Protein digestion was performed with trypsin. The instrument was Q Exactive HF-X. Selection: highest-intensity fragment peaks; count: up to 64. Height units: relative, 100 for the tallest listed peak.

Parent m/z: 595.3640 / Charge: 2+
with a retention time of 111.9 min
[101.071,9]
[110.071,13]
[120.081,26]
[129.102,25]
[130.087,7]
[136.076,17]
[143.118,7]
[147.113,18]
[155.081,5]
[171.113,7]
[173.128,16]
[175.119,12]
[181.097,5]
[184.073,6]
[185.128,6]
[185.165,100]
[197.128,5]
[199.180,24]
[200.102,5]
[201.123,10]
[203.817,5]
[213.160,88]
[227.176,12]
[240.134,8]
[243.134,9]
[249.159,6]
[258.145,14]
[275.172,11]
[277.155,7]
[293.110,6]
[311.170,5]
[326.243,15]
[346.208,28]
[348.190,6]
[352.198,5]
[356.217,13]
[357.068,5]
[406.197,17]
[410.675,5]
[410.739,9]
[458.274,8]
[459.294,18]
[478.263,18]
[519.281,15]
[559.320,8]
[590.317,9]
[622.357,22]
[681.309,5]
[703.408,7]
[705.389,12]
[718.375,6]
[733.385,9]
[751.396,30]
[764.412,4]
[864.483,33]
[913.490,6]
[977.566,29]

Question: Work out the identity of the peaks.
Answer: 101.071 Imm-Q, 129.102 y1-H2O, 130.087 y1-NH3, 136.076 Imm-Y, 147.113 y1, 185.128 IA internal, 185.165 a2, 199.180 IL-CO internal, 200.102 AQ internal, 213.160 b2, 227.176 IL internal, 243.134 LE internal, 249.159 YI-CO internal, 258.145 y2-NH3, 275.172 y2, 277.155 YI internal, 326.243 b3, 346.208 y3, 348.190 YIA internal, 356.217 ILE internal, 406.197 LEY internal, 459.294 y4, 519.281 ILEY internal, 622.357 y5, 733.385 y6-H2O, 751.396 y6, 864.483 y7, 977.566 y8

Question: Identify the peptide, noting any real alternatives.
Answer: IVILEYIAQK (confidence 99%)